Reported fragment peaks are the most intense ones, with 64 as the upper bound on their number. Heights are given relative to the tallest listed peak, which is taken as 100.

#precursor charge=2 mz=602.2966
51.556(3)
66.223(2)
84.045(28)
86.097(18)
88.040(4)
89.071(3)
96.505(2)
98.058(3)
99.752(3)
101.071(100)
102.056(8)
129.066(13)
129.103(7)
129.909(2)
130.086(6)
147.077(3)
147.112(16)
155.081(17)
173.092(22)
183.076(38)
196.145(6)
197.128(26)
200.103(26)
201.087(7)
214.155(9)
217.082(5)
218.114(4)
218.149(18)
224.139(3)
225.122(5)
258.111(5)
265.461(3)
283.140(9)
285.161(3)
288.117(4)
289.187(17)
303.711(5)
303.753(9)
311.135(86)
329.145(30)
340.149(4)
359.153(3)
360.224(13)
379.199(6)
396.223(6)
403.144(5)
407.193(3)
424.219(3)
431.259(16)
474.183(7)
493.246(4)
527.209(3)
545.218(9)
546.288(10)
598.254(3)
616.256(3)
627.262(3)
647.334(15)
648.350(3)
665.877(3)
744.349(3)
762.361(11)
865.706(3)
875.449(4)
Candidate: EAQIDTDAAAAK
Estimated probability: 0.99
PTMs: none
Elemental formula: C49H82N14O21
Intensity explained: 74%
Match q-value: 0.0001
Protein match: Exopolysaccharide export protein/domain GumC/Wzc1 (GumC) (R53137_KAKDMLNK_00104, A0ABN9YNG7)
Protein's organism: Fructobacillus tropaeoli
Neutral mass: 1202.579 Da
Order taken from the database: E1-A2
Ion assignments:
y(1) +K 147.112
y(2) +A 218.149
y(3) +A 289.187
y(4) +A 360.224
y(5) +A 431.259
y(6) +D 546.288
y(7) +T 647.334
y(8) +D 762.361
y(9) +I 875.449
b(2) +EA 201.087
b(3) +Q 329.145
y(1)-H2O 129.103
y(1)-NH3 130.086
y(8)-H2O 744.349
y(10)-H2O++ 493.246
b(2)-H2O 183.076
b(3)-H2O 311.135
b(4)-H2O 424.219
a(1) 102.056
a(2) 173.092
int. AQ 200.103
int. DT 217.082
int. DAA 258.111
int. TDA 288.117
int. TDAA 359.153
int. DTDA 403.144
imm(E-H2O) 84.045
imm(L/I) 86.097
imm(D) 88.040
imm(Q) 101.071

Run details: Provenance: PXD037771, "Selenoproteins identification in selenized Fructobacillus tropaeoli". Sample species: Fructobacillus tropaeoli. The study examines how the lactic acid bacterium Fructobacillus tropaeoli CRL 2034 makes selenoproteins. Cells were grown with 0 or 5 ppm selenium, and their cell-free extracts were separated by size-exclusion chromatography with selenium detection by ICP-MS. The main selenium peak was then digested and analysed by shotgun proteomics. The proteins were cleaved with trypsin. Peptides were fragmented with HCD and the spectra were recorded on Q Exactive HF.